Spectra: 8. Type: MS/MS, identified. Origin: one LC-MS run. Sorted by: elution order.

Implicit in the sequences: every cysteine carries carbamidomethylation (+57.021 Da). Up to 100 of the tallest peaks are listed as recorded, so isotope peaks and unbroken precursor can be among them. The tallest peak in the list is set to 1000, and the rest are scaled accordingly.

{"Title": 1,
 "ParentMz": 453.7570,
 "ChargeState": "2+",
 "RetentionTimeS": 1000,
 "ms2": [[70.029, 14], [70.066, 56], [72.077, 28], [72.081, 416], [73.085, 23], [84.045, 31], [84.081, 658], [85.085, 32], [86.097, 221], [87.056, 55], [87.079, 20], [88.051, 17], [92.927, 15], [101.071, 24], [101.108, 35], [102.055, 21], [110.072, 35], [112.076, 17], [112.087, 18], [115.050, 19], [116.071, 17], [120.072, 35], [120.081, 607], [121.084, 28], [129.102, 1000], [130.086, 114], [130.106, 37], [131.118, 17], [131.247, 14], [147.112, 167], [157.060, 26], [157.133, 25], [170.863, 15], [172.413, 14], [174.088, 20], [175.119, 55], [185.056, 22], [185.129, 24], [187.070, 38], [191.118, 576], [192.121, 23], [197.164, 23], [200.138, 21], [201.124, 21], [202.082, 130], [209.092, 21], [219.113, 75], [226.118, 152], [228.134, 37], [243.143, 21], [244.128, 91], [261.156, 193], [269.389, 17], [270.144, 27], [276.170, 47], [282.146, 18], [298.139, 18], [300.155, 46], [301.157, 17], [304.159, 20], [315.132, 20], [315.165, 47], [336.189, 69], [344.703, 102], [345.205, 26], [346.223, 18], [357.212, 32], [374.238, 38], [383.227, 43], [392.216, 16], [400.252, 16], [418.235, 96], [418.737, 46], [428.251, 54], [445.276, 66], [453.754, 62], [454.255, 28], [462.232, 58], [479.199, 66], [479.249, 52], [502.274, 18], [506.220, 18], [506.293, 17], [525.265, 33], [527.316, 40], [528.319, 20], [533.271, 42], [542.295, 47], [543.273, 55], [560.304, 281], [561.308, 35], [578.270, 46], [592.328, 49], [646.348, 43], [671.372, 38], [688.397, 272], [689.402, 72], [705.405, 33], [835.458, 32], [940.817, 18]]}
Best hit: AFKDALNK
How sure: 0.99
Other possibilities: none close
Interpreted peaks: 84.08 K-NH3 immonium | 85.09 K-NH3 immonium isotope | 86.10 L/I immonium | 87.06 N immonium | 101.11 K immonium | 120.08 F immonium | 121.08 F immonium isotope | 129.10 y1-H2O | 130.09 y1-NH3 | 130.11 y1-H2O isotope | 147.11 y1 | 157.13 internal AL-CO | 185.13 internal AL | 187.07 internal DA | 191.12 a2 | 192.12 a2 isotope | 200.14 internal LN-CO | 219.11 b2 | 228.13 internal LN | 243.14 y2-H2O | 244.13 y2-NH3 | 261.16 y2 | 276.17 internal FK | 300.16 internal DAL | 301.16 internal DAL isotope | 315.17 b6-NH3++ | 336.19 y6-NH3++ | 344.70 y6++ | 345.21 y6++ isotope | 357.21 y3-NH3 | 374.24 y3 | 418.24 y7++ | 418.74 y7++ isotope | 428.25 y4-NH3 | 445.28 y4 | 453.75 precursor++ | 454.26 precursor++ isotope | 462.23 b4 | 533.27 b5 | 542.30 y5-H2O | 543.27 y5-NH3 | 560.30 y5 | 561.31 y5 isotope | 646.35 b6 | 671.37 y6-NH3 | 688.40 y6 | 689.40 y6 isotope | 835.46 y7

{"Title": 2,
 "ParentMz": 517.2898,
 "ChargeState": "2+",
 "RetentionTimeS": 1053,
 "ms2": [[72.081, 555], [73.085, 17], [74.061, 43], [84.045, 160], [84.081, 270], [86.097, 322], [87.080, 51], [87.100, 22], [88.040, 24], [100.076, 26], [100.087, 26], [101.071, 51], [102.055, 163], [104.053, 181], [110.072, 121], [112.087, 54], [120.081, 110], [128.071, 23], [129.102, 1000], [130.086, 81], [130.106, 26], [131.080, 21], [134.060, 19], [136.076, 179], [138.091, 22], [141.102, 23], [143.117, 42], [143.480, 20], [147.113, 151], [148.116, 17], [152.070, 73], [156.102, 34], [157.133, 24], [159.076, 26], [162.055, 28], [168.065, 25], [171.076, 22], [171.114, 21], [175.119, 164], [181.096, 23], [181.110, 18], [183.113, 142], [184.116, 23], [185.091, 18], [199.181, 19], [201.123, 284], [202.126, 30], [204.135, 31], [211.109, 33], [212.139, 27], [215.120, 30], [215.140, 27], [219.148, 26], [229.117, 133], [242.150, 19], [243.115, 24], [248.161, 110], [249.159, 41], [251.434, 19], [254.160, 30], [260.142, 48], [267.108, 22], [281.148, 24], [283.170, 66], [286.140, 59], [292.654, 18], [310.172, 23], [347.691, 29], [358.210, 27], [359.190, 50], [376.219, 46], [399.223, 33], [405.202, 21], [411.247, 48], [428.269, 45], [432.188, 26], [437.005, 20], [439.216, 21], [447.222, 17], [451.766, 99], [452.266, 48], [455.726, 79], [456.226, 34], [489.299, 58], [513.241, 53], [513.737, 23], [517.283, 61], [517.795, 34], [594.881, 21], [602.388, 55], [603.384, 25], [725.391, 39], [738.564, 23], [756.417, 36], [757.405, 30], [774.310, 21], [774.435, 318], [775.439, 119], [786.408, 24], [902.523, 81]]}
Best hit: MKGDILQTK
How sure: 0.99
Other possibilities: none close
Interpreted peaks: 74.06 T immonium | 84.05 Q-NH3 immonium | 84.08 K-NH3 immonium | 86.10 L/I immonium | 87.10 L/I immonium isotope | 88.04 D immonium | 101.07 Q immonium | 104.05 M immonium | 129.10 y1-H2O | 130.09 y1-NH3 | 130.11 y1-H2O isotope | 147.11 y1 | 148.12 y1 isotope | 243.12 b2-NH3 | 248.16 y2 | 260.14 b2 | 286.14 internal GDI | 358.21 y3-H2O | 359.19 y3-NH3 | 376.22 y3 | 399.22 internal GDIL | 432.19 b4 | 451.77 y8++ | 452.27 y8++ isotope | 489.30 y4 | 602.39 y5 | 756.42 y7-H2O | 757.41 y7-NH3 | 774.44 y7 | 775.44 y7 isotope | 786.41 b7 | 902.52 y8

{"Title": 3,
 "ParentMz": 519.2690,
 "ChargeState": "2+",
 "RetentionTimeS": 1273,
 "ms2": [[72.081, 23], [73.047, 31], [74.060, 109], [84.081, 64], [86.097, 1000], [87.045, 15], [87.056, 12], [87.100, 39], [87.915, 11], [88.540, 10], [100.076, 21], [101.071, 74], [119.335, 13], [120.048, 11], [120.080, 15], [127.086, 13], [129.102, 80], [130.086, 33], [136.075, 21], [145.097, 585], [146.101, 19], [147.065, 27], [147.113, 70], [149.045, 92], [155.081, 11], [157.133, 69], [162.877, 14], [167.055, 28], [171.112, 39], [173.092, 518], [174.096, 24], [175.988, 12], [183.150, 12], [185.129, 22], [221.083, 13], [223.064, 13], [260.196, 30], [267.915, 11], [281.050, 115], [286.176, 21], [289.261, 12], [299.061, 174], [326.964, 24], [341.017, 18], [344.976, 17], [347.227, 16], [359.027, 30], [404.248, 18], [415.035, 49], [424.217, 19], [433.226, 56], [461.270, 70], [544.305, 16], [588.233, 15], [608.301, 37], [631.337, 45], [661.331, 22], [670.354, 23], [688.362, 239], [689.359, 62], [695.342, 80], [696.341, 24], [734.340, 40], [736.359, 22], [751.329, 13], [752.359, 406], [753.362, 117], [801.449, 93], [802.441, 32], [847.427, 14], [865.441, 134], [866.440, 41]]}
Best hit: TAIGSM(+15.99)GGSLK
How sure: 0.99
Other possibilities: none close
Interpreted peaks: 74.06 a1 | 84.08 K-NH3 immonium | 86.10 L/I immonium | 87.10 L/I immonium isotope | 129.10 y1-H2O | 130.09 y1-NH3 | 145.10 a2 | 146.10 a2 isotope | 147.11 y1 | 155.08 b2-H2O | 157.13 internal AI-CO | 171.11 internal IG | 173.09 b2 | 174.10 b2 isotope | 185.13 internal AI | 260.20 y2 | 286.18 b3 | 347.23 y3 | 404.25 y4 | 424.22 y9-H2O++ | 433.23 y9++ | 461.27 y5 | 544.31 y6-CH4SO | 608.30 y6 | 631.34 y7-CH4SO | 688.36 y8-CH4SO | 689.36 y8-CH4SO isotope | 695.34 y7 | 696.34 y7 isotope | 734.34 y8-H2O | 752.36 y8 | 753.36 y8 isotope | 801.45 y9-CH4SO | 847.43 y9-H2O | 865.44 y9 | 866.44 y9 isotope

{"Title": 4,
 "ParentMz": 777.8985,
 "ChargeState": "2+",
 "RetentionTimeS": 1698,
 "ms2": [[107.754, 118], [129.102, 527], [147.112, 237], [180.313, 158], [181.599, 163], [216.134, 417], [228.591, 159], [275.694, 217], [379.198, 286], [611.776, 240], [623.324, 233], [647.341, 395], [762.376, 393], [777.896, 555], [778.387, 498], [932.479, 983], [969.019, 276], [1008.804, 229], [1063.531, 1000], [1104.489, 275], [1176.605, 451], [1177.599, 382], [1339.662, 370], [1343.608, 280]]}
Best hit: SKYLMGIDAGTGSVR
How sure: 0.90
Other possibilities: none close
Interpreted peaks: 216.13 b2 | 379.20 b3 | 623.32 b5 | 647.34 y7 | 762.38 y8 | 777.90 precursor++ | 932.48 y10 | 1063.53 y11 | 1176.61 y12 | 1177.60 y12 isotope | 1339.66 y13

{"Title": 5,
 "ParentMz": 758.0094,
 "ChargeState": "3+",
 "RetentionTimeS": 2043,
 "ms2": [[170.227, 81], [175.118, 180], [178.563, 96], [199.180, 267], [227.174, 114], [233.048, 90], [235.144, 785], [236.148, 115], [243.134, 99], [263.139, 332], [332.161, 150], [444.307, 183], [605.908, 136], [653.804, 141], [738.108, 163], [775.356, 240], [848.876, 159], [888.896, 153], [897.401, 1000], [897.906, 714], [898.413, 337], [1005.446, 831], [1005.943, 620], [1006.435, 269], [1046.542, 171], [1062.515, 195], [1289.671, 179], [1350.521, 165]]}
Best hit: YVSEPFGGECCNAEIDRLR
How sure: 0.90
Other possibilities: none close
Interpreted peaks: 175.12 y1 | 235.14 a2 | 236.15 a2 isotope | 243.13 internal EI | 263.14 b2 | 332.16 b3-H2O | 444.31 y3 | 653.80 y10++ | 775.36 y13++ | 848.88 y14++ | 888.90 y15-NH3++ | 897.40 y15++ | 897.91 y15++ isotope | 898.41 y15++ 2nd isotope | 1005.45 y17++ | 1005.94 y17++ isotope

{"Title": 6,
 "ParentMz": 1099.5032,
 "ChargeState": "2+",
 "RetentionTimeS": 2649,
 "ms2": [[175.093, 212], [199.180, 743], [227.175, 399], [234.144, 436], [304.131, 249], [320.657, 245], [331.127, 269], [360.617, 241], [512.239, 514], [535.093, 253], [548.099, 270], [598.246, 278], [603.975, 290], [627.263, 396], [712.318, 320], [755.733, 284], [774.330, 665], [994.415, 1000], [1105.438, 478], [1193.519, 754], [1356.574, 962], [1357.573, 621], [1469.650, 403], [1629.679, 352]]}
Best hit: IIGDNTDLYAQGYFDYDSK
How sure: 0.99
Other possibilities: none close
Interpreted peaks: 199.18 a2 | 227.18 b2 | 234.14 y2 | 331.13 internal DNT | 512.24 y4 | 627.26 y5 | 712.32 b7-NH3 | 774.33 y6 | 994.42 y8 | 1105.44 y9-NH3 | 1193.52 y10 | 1356.57 y11 | 1357.57 y11 isotope | 1469.65 y12

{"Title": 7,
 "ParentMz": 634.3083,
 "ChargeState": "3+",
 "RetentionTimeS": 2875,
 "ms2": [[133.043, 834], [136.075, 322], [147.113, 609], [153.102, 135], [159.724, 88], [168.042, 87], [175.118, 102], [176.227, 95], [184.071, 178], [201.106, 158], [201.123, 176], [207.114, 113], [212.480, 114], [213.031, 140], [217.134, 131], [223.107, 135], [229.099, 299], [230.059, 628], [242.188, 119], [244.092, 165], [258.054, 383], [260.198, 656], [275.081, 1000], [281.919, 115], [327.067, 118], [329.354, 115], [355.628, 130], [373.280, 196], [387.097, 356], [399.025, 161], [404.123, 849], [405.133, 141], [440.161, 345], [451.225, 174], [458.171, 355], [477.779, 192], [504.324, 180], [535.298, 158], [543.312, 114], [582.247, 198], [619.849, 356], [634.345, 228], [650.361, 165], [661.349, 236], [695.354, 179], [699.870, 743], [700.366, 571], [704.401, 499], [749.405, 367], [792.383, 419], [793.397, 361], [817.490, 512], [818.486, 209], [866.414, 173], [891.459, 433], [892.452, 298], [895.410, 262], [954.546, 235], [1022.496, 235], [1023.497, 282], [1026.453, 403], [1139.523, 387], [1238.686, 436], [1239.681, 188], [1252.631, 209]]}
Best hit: CNEVCGGGLHIAEMILK
How sure: 0.99
Other possibilities: none close
Interpreted peaks: 133.04 a1 | 147.11 y1 | 242.19 y2-H2O | 244.09 internal NE | 258.05 b2-NH3 | 260.20 y2 | 275.08 b2 | 373.28 y3 | 387.10 b3-NH3 | 404.12 b3 | 477.78 y8++ | 504.32 y4 | 619.85 y12++ | 699.87 y13++ | 700.37 y13++ isotope | 704.40 y6 | 749.41 y14++ | 817.49 y7 | 818.49 y7 isotope | 954.55 y8 | 1238.69 y12 | 1239.68 y12 isotope

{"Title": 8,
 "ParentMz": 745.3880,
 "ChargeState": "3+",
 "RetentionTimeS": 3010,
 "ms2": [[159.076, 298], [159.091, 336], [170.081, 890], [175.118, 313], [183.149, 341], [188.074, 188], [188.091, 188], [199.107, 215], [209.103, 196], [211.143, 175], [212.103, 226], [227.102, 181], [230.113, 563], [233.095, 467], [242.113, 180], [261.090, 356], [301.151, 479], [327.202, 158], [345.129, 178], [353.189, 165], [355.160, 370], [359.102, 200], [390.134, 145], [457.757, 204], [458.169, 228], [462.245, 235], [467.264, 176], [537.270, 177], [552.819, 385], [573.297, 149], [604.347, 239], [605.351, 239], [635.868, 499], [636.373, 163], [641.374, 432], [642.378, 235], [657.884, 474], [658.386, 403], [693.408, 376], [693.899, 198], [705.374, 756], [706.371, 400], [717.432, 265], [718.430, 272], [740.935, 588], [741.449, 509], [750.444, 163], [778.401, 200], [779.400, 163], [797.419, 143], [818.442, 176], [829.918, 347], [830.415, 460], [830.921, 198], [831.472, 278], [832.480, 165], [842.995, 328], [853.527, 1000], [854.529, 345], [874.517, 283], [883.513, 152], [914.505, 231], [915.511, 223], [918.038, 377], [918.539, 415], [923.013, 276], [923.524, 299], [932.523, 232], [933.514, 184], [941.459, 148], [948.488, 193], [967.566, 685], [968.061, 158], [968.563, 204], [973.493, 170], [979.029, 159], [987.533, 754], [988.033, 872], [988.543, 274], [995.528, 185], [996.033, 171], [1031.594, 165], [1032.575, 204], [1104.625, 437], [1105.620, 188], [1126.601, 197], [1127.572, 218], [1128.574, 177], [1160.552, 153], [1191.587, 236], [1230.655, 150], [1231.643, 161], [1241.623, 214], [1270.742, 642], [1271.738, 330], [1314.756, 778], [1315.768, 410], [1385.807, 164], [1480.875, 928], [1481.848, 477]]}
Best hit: MEECSVLAPLHNPANLIGIR
How sure: 0.90
Other possibilities: none close
Interpreted peaks: 175.12 y1 | 233.10 a2 | 261.09 b2 | 390.13 b3 | 462.25 internal PLHN | 552.82 y10++ | 657.88 y12++ | 658.39 y12++ isotope | 693.41 y13++ | 843.00 y16++ | 853.53 y8 | 854.53 y8 isotope | 914.51 y17-NH3++ | 923.01 y17++ | 967.57 y9 | 968.56 y9 isotope | 979.03 y18-NH3++ | 987.53 y18++ | 988.03 y18++ isotope | 988.54 y18++ 2nd isotope | 1104.63 y10 | 1105.62 y10 isotope | 1314.76 y12 | 1315.77 y12 isotope | 1385.81 y13 | 1481.85 y14-NH3

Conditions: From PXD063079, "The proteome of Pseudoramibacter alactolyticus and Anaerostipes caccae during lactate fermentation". Organisms in this study: Anaerostipes caccae and Pseudoramibacter alactolyticus. Sample conditions: material: cells; time: mid-exponential phase. The digestion used trypsin. The peptide ions were fragmented by HCD; the mass spectrometer was Q Exactive.